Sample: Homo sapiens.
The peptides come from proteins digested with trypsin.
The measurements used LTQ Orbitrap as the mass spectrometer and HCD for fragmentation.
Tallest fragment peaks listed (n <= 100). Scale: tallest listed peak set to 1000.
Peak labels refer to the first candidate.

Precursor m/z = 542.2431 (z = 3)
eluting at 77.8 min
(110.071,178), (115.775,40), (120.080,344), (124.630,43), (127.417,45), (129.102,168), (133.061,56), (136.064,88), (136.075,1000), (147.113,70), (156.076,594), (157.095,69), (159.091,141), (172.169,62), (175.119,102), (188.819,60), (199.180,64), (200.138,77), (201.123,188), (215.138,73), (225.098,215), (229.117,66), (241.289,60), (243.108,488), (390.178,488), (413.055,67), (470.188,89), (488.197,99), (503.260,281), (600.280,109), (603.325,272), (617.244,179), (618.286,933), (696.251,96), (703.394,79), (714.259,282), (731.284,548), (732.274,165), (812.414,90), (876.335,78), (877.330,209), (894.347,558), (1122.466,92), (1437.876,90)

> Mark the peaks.
immonium H = 110.071 | immonium F = 120.080 | immonium Y = 136.075 | y1 = 156.076 | int. LD-CO = 201.123 | y2-H2O = 225.098 | int. LD = 229.117 | y2 = 243.108 | y3 = 390.178 | b4-H2O = 470.188 | b4 = 488.197 | y4 = 503.260 | y5-H2O = 600.280 | b5 = 617.244 | y5 = 618.286 | b6-NH3 = 714.259 | b6 = 731.284 | b7-H2O = 876.335 | b7-NH3 = 877.330 | b7 = 894.347 | b9 = 1122.466

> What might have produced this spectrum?
#1 KDDEENYLDLFSH 99%

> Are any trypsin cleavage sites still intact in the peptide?
Cleavage was missed after K1, for a total of 1.

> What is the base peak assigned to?
Peak at m/z 136.075, assigned immonium Y: the immonium ion of tyrosine.